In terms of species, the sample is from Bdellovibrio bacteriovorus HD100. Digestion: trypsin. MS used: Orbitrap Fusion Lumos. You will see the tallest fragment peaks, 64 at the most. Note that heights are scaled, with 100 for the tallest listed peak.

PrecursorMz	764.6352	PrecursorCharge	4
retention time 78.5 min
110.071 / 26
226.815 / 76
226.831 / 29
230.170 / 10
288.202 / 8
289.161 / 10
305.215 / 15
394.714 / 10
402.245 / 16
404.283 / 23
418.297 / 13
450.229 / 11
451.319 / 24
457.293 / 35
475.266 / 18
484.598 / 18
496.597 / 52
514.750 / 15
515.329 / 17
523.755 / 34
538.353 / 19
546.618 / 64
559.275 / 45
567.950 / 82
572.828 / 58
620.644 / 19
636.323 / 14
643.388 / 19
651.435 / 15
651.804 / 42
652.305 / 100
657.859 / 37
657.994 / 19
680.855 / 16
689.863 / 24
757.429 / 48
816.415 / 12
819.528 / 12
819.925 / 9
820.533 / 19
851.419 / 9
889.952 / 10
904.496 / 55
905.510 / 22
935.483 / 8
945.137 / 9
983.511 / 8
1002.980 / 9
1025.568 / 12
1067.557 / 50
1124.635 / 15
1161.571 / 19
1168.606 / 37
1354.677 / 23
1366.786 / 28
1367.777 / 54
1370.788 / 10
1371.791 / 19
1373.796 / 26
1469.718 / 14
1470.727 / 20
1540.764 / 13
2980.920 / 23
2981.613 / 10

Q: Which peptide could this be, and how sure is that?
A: [TMTpro]-EYK[TMTpro]DM[Oxidation]SHADWTYFNQLLNR (0.99)

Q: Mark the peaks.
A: 110.07 -> H immonium, 289.16 -> y2, 305.22 -> whole tag, 402.25 -> y3, 515.33 -> y4, 567.95 -> b9+++, 572.83 -> b4++, 643.39 -> y5, 680.86 -> b6-H2O++, 689.86 -> b6++, 757.43 -> y6, 851.42 -> b9++, 904.50 -> y7, 1067.56 -> y8, 1168.61 -> y9, 1354.68 -> y10, 1469.72 -> y11, 1470.73 -> y11 iso1, 1540.76 -> y12

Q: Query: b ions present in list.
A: b4, b6 and b9.